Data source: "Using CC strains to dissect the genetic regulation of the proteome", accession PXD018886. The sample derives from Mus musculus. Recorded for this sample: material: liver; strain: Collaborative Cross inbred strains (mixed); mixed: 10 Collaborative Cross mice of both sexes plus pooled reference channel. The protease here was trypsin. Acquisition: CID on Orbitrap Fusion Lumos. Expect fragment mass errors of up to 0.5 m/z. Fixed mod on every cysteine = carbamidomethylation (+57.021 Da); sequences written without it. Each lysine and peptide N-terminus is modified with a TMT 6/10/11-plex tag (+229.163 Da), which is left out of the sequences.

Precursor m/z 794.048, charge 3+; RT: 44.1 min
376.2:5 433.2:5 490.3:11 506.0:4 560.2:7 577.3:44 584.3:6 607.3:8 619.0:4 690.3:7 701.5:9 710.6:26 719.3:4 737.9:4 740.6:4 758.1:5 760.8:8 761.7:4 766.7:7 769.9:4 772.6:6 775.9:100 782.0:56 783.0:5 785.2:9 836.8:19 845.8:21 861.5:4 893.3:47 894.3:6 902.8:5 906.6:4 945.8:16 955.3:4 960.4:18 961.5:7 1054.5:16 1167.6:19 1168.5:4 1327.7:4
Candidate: GTEDYCVICM(ox)DTISNK
Estimated confidence: high
Chemical formula: C93[13C]8H164N22[15N]2O35S3
Calculated monoisotopic mass: 2379.1162 Da
Share of listed intensity explained: 44%
Backbone bonds with an ion: 8 of 15
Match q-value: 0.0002
Protein match: E3 ubiquitin-protein ligase DTX3L (Dtx3l, Q3UIR3)
Observed mass: 2379.122 Da
Ion assignments: {"y1": 376.2, "y2": 490.3, "y3-NH3": 560.2, "y3": 577.3, "b8^2": 584.3, "y8^2": 607.3, "y4": 690.3, "b10^2": 737.9, "b12-H2O^2": 836.8, "b12^2": 845.8, "b13-H2O^2": 893.3, "y6": 906.6, "b14^2": 945.8, "b6": 955.3, "b7": 1054.5, "b8": 1167.6, "b8 iso1": 1168.5}